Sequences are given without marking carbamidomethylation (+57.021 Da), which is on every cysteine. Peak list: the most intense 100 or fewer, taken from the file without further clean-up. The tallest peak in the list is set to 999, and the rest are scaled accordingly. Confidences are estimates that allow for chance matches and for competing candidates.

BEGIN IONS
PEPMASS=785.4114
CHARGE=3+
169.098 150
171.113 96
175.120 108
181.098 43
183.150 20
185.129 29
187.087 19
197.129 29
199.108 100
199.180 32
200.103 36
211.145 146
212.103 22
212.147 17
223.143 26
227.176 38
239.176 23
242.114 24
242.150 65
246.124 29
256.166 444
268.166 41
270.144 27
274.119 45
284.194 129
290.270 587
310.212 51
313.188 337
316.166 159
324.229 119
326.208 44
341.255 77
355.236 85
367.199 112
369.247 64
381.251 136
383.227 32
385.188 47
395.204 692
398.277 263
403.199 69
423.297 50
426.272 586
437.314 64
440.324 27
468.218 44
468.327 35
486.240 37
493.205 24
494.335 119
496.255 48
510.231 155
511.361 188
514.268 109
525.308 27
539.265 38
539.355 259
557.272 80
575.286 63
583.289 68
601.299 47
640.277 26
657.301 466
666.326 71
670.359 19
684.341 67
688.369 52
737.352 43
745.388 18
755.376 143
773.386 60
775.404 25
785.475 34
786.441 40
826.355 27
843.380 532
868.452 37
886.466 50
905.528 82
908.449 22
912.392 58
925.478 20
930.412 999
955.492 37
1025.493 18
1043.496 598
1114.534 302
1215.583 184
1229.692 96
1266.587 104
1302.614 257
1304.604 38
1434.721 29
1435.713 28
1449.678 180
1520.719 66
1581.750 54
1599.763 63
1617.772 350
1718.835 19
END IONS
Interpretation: AALLGIPTPAFSTALSWFDGYR [99%]
Mods: none | Elemental formula: C112H164N26O30 | Theoretical neutral mass: 2353.2107 Da | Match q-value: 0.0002 | Protein's organism: Sordaria macrospora | Observed mass: 2353.212 Da | Order taken from the database: A1-L3, G20-Y21
Assignments:
m/z 169.098: internal PA
m/z 171.113: internal LG
m/z 175.120: y1
m/z 181.098: internal PT-H2O
m/z 183.150: internal IP-CO
m/z 185.129: internal AL
m/z 199.108: internal PT
m/z 199.180: internal LL-CO
m/z 211.145: internal IP
m/z 212.147: internal IP M+1
m/z 227.176: internal LL
m/z 246.124: internal SW-CO
m/z 256.166: b3
m/z 268.166: internal GIP
m/z 270.144: internal TPA
m/z 274.119: internal SW
m/z 316.166: internal PAF
m/z 341.255: a4
m/z 355.236: internal ALLG
m/z 367.199: internal PTPA
m/z 369.247: b4
m/z 381.251: internal LGIP
m/z 395.204: y3
m/z 398.277: a5
m/z 403.199: internal PAFS
m/z 426.272: b5
m/z 493.205: y4-NH3
m/z 510.231: y4
m/z 511.361: a6
m/z 514.268: internal PTPAF
m/z 539.355: b6
m/z 575.286: internal PAFSTA
m/z 601.299: internal PTPAFS
m/z 640.277: y5-NH3
m/z 657.301: y5
m/z 826.355: y6-NH3
m/z 843.380: y6
m/z 930.412: y7
m/z 1025.493: y8-H2O
m/z 1043.496: y8
m/z 1114.534: y9
m/z 1215.583: y10
m/z 1302.614: y11
m/z 1449.678: y12
m/z 1520.719: y13
m/z 1599.763: y14-H2O
m/z 1617.772: y14
m/z 1718.835: y15

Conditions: Sample organism: Sordaria macrospora. Conditions of this sample: material: mycelium; medium: Sordaria Westergaard's medium with 50 nM biotin and 40 mg/L arginine; time: 4 days growth; treatment: biotin boost 10 µM, 30 min; extract: biotin affinity purification (Strep-Tactin). The protease used was trypsin. What were the spectra measured on? Q Exactive HF. Where isotope peaks gave a fragment's charge, it was converted to its singly charged m/z.